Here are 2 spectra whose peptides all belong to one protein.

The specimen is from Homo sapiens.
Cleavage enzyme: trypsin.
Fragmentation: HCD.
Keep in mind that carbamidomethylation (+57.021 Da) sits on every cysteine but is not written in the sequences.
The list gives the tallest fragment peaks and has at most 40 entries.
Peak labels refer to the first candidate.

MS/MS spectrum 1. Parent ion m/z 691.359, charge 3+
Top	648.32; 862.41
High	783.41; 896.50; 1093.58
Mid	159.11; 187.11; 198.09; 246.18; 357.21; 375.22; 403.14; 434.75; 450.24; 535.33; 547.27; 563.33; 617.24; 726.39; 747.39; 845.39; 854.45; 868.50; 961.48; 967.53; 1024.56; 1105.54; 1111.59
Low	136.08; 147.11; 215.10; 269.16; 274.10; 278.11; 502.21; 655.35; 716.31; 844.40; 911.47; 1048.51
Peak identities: y(1) 147.11, y(2) 246.18, y(3) 375.22, y(5) 547.27, y(6) 648.32, y(7) 747.39, y(8) 862.41, y(9) 961.48, y(10) 1048.51, y(11) 1105.54, b(5) 450.24, b(6) 563.33, b(7) 726.39, b(8) 783.41, b(9) 896.50, b(10) 967.53, b(11) 1024.56, b(12) 1111.59, y(3)-H2O 357.21, y(8)-H2O 844.40, y(8)-NH3 845.39, b(12)-H2O 1093.58, a(6) 535.33, a(9) 868.50, internal-SV-CO 159.11, internal-SV 187.11, internal-VN(deam) 215.10, internal-TGD 274.10, internal-TGDE 403.14, imm(Y) 136.08
Best hit: AGLAHLYGIAGSVN(deam)VTGDEVK
ID confidence: 99%

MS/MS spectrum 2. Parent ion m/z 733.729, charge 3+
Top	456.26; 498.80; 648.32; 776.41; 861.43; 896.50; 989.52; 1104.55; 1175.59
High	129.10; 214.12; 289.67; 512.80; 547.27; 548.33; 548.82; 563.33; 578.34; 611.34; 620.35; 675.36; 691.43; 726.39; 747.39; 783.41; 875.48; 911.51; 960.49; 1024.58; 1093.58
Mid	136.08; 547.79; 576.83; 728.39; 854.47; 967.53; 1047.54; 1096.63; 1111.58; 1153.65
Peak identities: y(5) 547.27, y(6) 648.32, y(7) 747.39, y(8) 861.43, y(9) 960.49, y(10) 1047.54, y(11) 1104.55, y(12) 1175.59, b(6) 578.34, b(6)^2 289.67, b(7) 691.43, b(9) 911.51, b(9)^2 456.26, b(10) 1024.58, b(10)^2 512.80, b(12)^2 576.83, b(13)^2 620.35, y(1)-H2O 129.10, b(13)-H2O^2 611.34, internal-VN 214.12, imm(Y) 136.08
Best hit: KAGLAHLYGIAGSVNVTGDEVK
ID confidence: 99%

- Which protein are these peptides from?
  Fructose-1,6-bisphosphatase isozyme 2 (FBP2, O00757).

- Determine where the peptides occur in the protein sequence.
  KAGLAHLYGIAGSVNVTGDEVK (51-72), AGLAHLYGIAGSVNVTGDEVK (52-72).

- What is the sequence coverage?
  6% (22 of 339 residues).